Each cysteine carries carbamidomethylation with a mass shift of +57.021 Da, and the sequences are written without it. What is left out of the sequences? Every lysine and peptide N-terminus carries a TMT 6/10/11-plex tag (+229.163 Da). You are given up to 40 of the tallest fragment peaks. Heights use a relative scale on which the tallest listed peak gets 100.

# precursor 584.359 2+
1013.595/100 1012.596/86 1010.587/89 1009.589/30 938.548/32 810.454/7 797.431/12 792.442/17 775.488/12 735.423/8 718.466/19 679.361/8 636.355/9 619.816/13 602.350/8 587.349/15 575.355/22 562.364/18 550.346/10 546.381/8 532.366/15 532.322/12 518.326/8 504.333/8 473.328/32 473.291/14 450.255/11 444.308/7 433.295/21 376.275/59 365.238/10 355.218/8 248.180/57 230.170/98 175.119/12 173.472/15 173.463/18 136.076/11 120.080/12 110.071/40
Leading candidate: YGATIGK
Estimated confidence: firm
Modified residues: only the fixed ones
Calculated mass: 1166.7065 Da
Intensity explained: 30%
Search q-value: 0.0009
Protein: MICOS complex subunit MIC60 (CTHT_0073820, G0SHY5)
Position in protein: 350-356
Observed mass: 1166.703 Da
Stretches of unproven order: A3-T4
Assignments:
mz,ion
230.17,cleaved tag
376.28,y1+
575.36,precursor-H2O++
433.30,y2+
718.47,y5+
792.44,b6+
775.49,y6+
136.08,Y immonium
450.26,b2+
365.24,a1+
735.42,b5+
546.38,y3+

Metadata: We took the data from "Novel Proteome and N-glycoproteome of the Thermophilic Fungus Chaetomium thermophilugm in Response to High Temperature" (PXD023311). The sample is from Thermochaetoides thermophila. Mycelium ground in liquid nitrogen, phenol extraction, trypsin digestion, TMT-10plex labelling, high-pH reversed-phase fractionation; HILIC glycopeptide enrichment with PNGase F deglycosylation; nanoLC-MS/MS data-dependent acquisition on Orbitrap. Sample details: strain: CGMCC 3.17990; material: mycelium; medium: CCM medium; time: 3 days growth; temperature: 30, 50 and 55 °C mixed in one TMT set; fraction: 17. Protease: trypsin. Measured on Q Exactive Plus (HCD).